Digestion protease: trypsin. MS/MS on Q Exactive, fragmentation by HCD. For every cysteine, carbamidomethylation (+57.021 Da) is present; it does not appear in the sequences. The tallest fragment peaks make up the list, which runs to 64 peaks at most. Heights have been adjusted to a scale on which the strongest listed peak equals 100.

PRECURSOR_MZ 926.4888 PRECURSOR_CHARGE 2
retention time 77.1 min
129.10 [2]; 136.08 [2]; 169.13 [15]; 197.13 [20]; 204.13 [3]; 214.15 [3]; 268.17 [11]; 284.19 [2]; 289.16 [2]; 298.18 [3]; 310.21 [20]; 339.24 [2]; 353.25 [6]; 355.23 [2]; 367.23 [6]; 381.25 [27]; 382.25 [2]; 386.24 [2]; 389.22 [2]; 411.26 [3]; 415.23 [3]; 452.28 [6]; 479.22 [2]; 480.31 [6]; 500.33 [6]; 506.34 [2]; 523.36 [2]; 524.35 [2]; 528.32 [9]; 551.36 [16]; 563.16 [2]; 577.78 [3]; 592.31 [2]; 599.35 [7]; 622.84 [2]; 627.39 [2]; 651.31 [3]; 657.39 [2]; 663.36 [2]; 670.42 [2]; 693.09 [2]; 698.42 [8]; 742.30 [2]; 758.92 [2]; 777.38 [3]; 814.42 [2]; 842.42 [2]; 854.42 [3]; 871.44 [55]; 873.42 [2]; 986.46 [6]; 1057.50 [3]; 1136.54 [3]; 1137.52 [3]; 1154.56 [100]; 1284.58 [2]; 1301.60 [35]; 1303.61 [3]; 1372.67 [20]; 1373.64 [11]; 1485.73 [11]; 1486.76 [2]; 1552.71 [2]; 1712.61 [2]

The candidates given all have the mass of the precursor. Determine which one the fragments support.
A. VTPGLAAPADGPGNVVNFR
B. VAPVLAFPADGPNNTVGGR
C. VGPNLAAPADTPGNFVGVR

VAPVLAFPADGPNNTVGGR, candidate B. Count of matched b and y ions: 1 for A, 16 for B and 0 for C.

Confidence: 98%
Peak labels:
  1154.56 y(12)
  871.44 y(9)
  1301.60 y(13)
  381.25 int(APVL)
  197.13 int(PV)
  310.21 int(PVL)
  1372.67 y(14)
  551.36 b(6)
  169.13 int(PV-CO)
  268.17 b(3)
  1485.73 y(15)
  528.32 int(PVLAF)
  698.42 b(7)
  367.23 b(4)
  480.31 b(5)
  986.46 y(10)
  577.78 y(12)++
  651.31 y(13)++
  1057.50 y(11)
  1137.52 y(12)-NH3
  1136.54 y(12)-H2O
  854.42 y(9)-NH3
  814.42 y(8)
  339.24 a(4)
  1284.58 y(13)-NH3
  289.16 y(3)